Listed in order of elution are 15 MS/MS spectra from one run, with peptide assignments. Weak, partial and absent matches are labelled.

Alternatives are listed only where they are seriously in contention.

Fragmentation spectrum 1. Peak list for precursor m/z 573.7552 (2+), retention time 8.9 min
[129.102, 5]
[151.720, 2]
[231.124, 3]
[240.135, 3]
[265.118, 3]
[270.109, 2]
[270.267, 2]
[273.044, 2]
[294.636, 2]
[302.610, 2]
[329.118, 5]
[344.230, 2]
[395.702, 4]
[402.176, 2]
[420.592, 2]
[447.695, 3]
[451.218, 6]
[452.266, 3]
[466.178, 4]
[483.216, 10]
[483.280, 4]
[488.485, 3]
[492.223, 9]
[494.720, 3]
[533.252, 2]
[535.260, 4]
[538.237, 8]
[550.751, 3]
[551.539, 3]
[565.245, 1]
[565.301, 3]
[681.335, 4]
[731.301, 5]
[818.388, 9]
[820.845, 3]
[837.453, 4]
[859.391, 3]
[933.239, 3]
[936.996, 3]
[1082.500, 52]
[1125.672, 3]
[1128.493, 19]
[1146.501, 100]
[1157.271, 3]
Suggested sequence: ASEKHQHM[Oxidation]Y 99%
Labelled peaks: 329.118 = y2, 466.178 = y3, 731.301 = y5, 859.391 = y6, 494.720 = y7++, 538.237 = y8++, 681.335 = b6, 818.388 = b7, 483.216 = b8++, 265.118 = y2-CH4SO, 402.176 = y3-CH4SO, 270.109 = b3-H2O, 535.260 = b5-H2O, 565.245 = prec-NH3++, 1146.501 = prec

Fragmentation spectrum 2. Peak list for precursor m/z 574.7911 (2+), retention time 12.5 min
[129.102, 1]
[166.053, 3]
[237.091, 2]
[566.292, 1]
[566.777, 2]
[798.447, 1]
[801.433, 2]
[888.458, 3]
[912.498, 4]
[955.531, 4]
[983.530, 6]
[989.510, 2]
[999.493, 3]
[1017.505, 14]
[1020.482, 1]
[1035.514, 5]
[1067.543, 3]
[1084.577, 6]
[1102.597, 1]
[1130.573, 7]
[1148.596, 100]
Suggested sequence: KEIREAANAM[Oxidation] 90%
Labelled peaks: 166.053 = y1, 237.091 = y2, 1020.482 = y9, 798.447 = b7, 912.498 = b8, 983.530 = b9, 955.531 = a9

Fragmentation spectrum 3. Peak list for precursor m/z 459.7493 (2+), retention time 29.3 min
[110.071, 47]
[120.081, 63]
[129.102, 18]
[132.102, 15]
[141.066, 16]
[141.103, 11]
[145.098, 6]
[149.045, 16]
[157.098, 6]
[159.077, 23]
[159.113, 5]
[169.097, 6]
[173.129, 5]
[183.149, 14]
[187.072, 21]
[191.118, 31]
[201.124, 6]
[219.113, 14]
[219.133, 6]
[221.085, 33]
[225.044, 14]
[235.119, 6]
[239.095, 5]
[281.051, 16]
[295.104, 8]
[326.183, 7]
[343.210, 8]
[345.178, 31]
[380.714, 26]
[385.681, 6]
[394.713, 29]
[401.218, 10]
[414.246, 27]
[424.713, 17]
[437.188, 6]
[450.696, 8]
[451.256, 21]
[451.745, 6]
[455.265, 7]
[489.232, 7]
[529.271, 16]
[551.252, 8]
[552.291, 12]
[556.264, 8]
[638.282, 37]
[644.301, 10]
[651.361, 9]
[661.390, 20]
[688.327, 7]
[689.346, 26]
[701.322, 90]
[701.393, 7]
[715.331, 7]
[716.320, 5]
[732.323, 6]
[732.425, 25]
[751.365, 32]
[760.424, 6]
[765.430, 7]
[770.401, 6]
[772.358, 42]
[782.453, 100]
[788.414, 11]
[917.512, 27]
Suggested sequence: GEAGSGKTVL 90%
Labelled peaks: 132.102 = y1, 661.390 = y7, 732.425 = y8, 187.072 = b2, 688.327 = b8, 159.077 = a2

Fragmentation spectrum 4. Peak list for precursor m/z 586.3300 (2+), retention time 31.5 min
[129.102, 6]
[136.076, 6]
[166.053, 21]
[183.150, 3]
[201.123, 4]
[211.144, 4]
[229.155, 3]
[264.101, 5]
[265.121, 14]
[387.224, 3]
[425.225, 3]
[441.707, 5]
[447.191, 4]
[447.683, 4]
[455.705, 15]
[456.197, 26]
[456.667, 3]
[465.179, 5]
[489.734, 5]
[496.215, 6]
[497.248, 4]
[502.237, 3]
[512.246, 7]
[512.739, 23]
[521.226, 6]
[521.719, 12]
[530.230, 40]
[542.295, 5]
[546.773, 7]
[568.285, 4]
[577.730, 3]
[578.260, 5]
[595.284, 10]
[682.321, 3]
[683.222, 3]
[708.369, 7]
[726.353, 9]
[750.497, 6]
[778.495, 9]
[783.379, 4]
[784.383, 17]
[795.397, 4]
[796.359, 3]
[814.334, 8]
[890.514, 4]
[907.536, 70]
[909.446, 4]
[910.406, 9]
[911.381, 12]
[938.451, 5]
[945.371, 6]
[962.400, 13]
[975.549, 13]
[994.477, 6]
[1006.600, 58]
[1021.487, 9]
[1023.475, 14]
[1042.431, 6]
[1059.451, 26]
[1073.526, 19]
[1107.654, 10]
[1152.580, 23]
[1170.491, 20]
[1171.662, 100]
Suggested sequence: KPRVTPVEVM[Oxidation] 90%
Labelled peaks: 166.053 = y1, 265.121 = y2, 778.495 = b7, 907.536 = b8, 1006.600 = b9, 201.123 = y2-CH4SO, 890.514 = b8-NH3, 750.497 = a7
Apparently also in the isolation window: IPSSSHVSNNM [z=2] - 211.144 = b2, 264.101 = y2, 465.179 = y4, 708.369 = b7, 795.397 = b8, 909.446 = b9, 962.400 = y9, 1059.451 = y10

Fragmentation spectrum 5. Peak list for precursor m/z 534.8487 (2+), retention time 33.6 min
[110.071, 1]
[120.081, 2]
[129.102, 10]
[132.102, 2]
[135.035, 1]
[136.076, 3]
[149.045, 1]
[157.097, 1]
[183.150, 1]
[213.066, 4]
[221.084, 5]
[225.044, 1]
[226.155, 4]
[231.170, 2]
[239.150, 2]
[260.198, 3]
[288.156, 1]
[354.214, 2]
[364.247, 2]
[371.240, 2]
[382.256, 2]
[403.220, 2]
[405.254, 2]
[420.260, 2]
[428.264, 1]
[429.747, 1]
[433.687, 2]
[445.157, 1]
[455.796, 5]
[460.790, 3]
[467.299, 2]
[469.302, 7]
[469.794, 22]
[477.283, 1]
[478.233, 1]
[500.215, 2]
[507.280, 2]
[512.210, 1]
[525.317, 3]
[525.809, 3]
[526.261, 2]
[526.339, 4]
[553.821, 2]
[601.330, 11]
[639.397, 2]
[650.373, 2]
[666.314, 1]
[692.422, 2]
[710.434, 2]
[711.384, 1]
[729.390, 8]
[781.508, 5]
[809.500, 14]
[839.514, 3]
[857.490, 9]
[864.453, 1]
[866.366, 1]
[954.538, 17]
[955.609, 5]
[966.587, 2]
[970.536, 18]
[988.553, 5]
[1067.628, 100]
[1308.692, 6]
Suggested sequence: KPRQVTVKL 90%
Labelled peaks: 132.102 = y1, 260.198 = y2, 226.155 = b2, 382.256 = b3, 710.434 = b6, 809.500 = b7, 405.254 = b7++, 469.302 = b8++, 364.247 = b3-H2O, 692.422 = b6-H2O, 460.790 = b8-NH3++, 781.508 = a7, 526.339 = prec-NH3++

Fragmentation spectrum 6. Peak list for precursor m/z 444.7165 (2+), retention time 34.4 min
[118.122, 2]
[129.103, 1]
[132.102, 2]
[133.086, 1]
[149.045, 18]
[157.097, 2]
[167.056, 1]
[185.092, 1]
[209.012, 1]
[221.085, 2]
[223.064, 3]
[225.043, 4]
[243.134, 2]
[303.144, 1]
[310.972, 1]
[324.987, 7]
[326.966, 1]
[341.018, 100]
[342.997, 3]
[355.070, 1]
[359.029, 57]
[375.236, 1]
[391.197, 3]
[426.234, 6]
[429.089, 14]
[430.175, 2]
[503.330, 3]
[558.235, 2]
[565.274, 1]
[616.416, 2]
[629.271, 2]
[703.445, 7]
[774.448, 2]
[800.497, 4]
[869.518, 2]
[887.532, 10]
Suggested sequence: GPQM[Oxidation]AGAQL 90%
Labelled peaks: 132.102 = y1, 430.175 = b4, 558.235 = b6, 629.271 = b7, 243.134 = y2-NH3, 565.274 = b7-CH4SO

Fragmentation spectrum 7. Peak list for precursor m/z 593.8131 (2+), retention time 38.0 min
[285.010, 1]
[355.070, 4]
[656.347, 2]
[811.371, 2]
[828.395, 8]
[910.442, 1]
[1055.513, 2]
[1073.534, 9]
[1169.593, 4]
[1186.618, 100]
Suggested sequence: REVRDGDVQL 90%
Labelled peaks: 656.347 = b5, 828.395 = b7, 1055.513 = b9, 811.371 = b7-NH3, 910.442 = b8-NH3, 1186.618 = prec

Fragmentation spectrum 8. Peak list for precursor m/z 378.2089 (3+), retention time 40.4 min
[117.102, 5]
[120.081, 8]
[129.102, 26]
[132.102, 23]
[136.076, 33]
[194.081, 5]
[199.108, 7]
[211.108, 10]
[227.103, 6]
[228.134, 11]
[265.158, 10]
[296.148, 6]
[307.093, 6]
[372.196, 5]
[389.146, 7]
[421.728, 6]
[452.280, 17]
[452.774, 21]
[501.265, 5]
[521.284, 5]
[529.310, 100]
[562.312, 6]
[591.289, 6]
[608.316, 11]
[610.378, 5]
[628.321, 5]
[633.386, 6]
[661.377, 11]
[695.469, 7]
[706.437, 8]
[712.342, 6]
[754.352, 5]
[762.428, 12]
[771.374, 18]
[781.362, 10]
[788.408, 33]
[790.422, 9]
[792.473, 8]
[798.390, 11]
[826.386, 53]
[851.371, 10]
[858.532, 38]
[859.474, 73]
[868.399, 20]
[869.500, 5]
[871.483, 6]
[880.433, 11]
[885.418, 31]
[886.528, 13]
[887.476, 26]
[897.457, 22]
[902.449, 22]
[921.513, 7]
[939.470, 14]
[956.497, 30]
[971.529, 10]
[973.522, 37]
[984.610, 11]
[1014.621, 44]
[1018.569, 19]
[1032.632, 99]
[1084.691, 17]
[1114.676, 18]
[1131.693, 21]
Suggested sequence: NPEKRYNVL 99%
Labelled peaks: 132.102 = y1, 792.473 = y6, 921.513 = y7, 1018.569 = y8, 788.408 = b6, 902.449 = b7, 501.265 = b8++, 608.316 = b5-NH3, 771.374 = b6-NH3, 885.418 = b7-NH3, 136.076 = imm(Y)

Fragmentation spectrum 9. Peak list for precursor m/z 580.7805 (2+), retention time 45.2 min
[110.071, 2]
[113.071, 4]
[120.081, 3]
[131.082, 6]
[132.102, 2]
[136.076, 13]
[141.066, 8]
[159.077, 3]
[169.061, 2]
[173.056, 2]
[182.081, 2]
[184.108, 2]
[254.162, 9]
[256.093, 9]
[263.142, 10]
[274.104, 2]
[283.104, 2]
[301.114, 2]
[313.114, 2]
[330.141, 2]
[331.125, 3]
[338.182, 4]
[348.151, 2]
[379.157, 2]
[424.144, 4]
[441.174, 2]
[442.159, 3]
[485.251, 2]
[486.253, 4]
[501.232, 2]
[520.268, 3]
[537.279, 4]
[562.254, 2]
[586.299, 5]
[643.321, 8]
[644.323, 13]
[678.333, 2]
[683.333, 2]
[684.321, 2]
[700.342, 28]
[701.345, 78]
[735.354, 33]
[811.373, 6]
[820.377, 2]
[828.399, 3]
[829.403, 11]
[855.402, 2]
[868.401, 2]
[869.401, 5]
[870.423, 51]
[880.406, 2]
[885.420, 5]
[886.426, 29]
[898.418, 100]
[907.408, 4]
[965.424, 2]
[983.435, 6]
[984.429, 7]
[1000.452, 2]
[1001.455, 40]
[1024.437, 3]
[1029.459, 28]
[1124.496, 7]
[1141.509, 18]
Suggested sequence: RPHETGGYML 99%
Labelled peaks: 132.102 = y1, 263.142 = y2, 907.408 = y8, 254.162 = b2, 520.268 = b4, 678.333 = b6, 735.354 = b7, 898.418 = b8, 1029.459 = b9, 880.406 = b8-H2O, 870.423 = a8, 110.071 = imm(H), 136.076 = imm(Y)
Apparently also in the isolation window: GTDGQGGTFRY [z=2] - 159.077 = b2, 182.081 = y1, 274.104 = b3, 331.125 = b4, 338.182 = y2, 485.251 = y3, 586.299 = y4, 643.321 = y5, 700.342 = y6, 828.399 = y7, 885.420 = y8, 1000.452 = y9

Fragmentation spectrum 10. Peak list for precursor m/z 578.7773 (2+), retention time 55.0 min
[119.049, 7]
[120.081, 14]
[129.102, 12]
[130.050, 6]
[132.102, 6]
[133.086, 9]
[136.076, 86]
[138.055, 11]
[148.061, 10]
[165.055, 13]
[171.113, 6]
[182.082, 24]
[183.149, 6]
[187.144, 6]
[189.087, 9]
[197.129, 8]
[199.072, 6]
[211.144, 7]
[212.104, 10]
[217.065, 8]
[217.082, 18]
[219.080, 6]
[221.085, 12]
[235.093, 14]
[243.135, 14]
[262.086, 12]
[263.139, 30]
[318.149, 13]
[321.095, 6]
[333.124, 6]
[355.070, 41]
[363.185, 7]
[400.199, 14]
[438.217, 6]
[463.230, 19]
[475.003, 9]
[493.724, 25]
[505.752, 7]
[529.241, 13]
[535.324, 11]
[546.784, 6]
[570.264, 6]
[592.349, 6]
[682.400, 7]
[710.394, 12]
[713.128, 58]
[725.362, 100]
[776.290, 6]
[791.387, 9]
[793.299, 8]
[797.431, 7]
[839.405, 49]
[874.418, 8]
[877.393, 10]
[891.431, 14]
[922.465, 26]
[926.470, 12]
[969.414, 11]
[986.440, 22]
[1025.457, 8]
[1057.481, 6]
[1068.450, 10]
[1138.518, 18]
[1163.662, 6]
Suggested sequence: VAM[Oxidation]NPVEHPF 99%
Labelled peaks: 263.139 = y2, 400.199 = y3, 725.362 = y6, 363.185 = y6++, 839.405 = y7, 986.440 = y8, 493.724 = y8++, 1057.481 = y9, 171.113 = b2, 318.149 = b3, 529.241 = b5, 969.414 = y8-NH3, 877.393 = b8-NH3, 570.264 = prec-NH3++, 333.124 = AM[Oxidation]N internal, 463.230 = PVEH internal, 120.081 = imm(F)

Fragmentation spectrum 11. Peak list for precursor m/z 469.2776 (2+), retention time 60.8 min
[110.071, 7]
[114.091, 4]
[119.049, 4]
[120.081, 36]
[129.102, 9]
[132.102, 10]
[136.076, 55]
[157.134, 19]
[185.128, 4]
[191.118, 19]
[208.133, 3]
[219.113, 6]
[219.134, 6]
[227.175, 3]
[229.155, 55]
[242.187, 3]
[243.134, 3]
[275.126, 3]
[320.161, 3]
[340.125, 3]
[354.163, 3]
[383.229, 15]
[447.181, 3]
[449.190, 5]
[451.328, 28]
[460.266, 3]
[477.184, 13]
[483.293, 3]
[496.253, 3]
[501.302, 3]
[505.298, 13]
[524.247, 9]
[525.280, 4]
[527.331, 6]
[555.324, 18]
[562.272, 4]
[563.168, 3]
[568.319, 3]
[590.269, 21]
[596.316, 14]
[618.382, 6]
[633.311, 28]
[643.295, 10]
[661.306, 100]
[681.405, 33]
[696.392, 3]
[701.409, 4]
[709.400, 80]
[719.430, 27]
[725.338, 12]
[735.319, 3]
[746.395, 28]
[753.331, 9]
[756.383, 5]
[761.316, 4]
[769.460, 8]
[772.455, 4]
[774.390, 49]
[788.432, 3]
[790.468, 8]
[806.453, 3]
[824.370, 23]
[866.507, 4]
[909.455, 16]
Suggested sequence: APRAEALPL 95%
Labelled peaks: 132.102 = y1, 229.155 = y2, 769.460 = y7, 866.507 = y8, 525.280 = b5, 596.316 = b6, 709.400 = b7, 806.453 = b8, 114.091 = y1-H2O, 568.319 = a6, 681.405 = a7

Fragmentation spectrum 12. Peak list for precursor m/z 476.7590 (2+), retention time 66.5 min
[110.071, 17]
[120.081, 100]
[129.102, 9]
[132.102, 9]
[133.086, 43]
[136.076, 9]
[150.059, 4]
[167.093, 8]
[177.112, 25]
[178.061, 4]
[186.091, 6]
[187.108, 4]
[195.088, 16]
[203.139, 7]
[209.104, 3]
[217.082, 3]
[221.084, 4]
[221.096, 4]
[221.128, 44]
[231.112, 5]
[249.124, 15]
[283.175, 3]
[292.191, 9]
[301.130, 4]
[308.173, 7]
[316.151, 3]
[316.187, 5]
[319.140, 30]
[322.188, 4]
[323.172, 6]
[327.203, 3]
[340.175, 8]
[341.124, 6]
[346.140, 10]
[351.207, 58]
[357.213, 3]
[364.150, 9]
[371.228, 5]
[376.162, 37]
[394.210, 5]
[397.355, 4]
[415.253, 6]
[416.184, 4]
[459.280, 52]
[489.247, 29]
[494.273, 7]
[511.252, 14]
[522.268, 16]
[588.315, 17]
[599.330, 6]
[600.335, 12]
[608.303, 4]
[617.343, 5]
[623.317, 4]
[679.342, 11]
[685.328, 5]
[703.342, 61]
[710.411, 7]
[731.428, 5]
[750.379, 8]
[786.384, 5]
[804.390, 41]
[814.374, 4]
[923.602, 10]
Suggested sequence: QEVPGPAAAL 70%
Labelled peaks: 132.102 = y1, 203.139 = y2, 511.252 = b5, 608.303 = b6, 679.342 = b7, 750.379 = b8, 327.203 = y4-H2O, 804.390 = b9-NH3
Apparently also in the isolation window: FTDVIGHY [z=2] - 249.124 = b2, 319.140 = y2, 364.150 = b3, 376.162 = y3, 489.247 = y4, 588.315 = y5, 703.342 = y6

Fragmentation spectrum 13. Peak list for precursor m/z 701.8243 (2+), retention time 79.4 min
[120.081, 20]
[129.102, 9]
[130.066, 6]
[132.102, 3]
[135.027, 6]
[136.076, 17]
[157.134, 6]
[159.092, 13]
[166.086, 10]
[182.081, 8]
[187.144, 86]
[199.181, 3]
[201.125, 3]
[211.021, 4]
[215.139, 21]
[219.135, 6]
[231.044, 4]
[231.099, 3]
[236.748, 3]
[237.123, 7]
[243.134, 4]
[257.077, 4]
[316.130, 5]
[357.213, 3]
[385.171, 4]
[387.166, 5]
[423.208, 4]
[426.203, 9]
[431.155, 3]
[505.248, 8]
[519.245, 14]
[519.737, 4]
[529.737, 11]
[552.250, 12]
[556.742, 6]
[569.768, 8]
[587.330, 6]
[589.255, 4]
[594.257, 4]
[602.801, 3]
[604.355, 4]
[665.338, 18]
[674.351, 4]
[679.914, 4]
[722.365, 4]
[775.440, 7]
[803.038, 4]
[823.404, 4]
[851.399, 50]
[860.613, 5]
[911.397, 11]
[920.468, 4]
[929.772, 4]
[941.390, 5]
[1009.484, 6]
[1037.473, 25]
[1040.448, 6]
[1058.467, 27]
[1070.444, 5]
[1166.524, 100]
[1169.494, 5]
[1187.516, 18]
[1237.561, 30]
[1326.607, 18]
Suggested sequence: REHEIGEWEAF 99%
Labelled peaks: 166.086 = y1, 237.123 = y2, 423.208 = b3, 552.250 = b4, 665.338 = b5, 722.365 = b6, 851.399 = b7, 426.203 = b7++, 1037.473 = b8, 519.245 = b8++, 1166.524 = b9, 1237.561 = b10, 823.404 = a7, 1009.484 = a8, 215.139 = EI-CO internal, 243.134 = EI internal, 316.130 = EW internal, 387.166 = WEA internal, 120.081 = imm(F), 159.092 = imm(W)

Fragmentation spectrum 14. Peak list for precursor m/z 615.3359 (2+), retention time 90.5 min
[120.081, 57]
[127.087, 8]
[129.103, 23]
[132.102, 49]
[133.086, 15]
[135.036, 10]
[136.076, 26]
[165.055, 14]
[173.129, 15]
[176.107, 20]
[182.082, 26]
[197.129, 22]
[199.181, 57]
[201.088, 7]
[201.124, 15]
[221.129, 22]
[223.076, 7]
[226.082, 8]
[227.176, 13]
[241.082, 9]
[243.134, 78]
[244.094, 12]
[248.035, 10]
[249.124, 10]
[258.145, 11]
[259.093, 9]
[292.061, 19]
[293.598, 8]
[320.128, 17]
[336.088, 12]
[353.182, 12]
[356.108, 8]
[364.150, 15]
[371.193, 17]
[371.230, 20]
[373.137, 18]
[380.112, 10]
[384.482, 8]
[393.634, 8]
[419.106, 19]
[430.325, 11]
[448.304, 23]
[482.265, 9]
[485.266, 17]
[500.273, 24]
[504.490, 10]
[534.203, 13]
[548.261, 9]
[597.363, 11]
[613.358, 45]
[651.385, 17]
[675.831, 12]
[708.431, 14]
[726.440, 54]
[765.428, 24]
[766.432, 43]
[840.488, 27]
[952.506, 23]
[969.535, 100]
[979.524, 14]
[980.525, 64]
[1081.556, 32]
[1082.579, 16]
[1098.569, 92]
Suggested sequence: KELELLNEEL 99%
Labelled peaks: 132.102 = y1, 258.145 = b2, 371.230 = b3, 500.273 = b4, 613.358 = b5, 726.440 = b6, 840.488 = b7, 969.535 = b8, 485.266 = b8++, 1098.569 = b9, 243.134 = y2-H2O, 482.265 = b4-H2O, 708.431 = b6-H2O, 952.506 = b8-NH3, 199.181 = LL-CO internal, 226.082 = NE-H2O internal, 227.176 = LL internal, 241.082 = EE-H2O internal, 244.094 = NE internal, 259.093 = EE internal, 373.137 = NEE internal
Apparently also in the isolation window: FTDVNSILRY [z=2] - 182.082 = y1, 249.124 = b2, 364.150 = b3, 651.385 = y5, 765.428 = y6, 979.524 = y8

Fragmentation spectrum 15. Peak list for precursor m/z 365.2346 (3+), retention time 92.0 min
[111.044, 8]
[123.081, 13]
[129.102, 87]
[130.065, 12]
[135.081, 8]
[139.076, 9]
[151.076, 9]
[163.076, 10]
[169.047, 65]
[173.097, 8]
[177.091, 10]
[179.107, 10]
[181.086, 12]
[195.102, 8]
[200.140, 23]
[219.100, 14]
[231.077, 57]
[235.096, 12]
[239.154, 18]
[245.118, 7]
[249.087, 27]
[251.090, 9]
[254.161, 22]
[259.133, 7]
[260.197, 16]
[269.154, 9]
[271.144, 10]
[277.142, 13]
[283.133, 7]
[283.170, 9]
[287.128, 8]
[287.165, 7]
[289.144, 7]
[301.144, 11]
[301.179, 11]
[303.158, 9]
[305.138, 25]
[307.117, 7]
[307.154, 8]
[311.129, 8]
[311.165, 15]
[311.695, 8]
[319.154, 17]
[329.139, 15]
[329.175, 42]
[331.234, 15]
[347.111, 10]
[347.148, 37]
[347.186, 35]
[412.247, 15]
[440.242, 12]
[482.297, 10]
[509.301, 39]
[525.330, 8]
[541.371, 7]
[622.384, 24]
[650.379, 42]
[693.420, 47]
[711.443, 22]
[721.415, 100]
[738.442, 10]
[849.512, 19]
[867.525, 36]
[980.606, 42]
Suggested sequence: LPRWPLAKL 90%
Labelled peaks: 260.197 = y2, 331.234 = y3, 541.371 = y5, 980.606 = y8, 650.379 = b5, 482.297 = y8-NH3++, 622.384 = a5

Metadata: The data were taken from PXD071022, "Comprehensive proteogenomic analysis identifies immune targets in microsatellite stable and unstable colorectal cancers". The specimen is from Homo sapiens. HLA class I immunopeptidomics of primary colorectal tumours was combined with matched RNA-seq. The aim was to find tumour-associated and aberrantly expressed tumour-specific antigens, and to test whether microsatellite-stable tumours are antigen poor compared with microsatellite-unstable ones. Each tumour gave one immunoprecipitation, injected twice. A protease was not used on the sample before the peptides were measured. Data acquired on Orbitrap Ascend.